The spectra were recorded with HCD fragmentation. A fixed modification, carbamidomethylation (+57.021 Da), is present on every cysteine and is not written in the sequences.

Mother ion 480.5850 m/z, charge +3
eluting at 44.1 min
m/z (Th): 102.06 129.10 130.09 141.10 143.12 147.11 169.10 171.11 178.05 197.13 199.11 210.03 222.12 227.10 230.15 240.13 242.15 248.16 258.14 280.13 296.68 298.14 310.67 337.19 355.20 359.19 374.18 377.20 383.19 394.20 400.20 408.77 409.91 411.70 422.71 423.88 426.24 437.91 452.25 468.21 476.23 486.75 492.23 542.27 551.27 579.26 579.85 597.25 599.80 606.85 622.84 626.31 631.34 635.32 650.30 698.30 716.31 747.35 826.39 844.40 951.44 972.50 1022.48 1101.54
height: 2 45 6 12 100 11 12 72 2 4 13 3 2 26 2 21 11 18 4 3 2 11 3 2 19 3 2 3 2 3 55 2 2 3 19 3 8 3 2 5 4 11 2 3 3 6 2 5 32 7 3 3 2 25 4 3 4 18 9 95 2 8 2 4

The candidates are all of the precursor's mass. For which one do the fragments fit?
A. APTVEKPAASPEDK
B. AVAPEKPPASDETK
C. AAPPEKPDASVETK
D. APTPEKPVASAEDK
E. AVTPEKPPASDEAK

The answer is B.

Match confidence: confident, 99%
What each peak is: {"147.11": "y1", "248.16": "y2", "377.20": "y3", "492.23": "y4", "579.26": "y5", "650.30": "y6", "747.35": "y7", "374.18": "y7++", "844.40": "y8", "422.71": "y8++", "972.50": "y9", "486.75": "y9++", "1101.54": "y10", "551.27": "y10++", "599.80": "y11++", "400.20": "y11+++", "635.32": "y12++", "423.88": "y12+++", "171.11": "b2", "242.15": "b3", "129.10": "y1-H2O", "130.09": "y1-NH3", "230.15": "y2-H2O", "359.19": "y3-H2O", "826.39": "y8-H2O", "542.27": "y10-H2O++", "626.31": "y12-H2O++", "143.12": "a2", "141.10": "internal AP-CO", "169.10": "internal AP", "199.11": "internal PE-CO", "227.10": "internal PE", "240.13": "internal EK-H2O", "258.14": "internal EK", "280.13": "internal APE-H2O", "298.14": "internal APE", "337.19": "internal PEK-H2O", "355.20": "internal PEK", "426.24": "internal APEK", "452.25": "internal PEKP", "468.21": "internal PPASD", "597.25": "internal PPASDE", "102.06": "imm E"}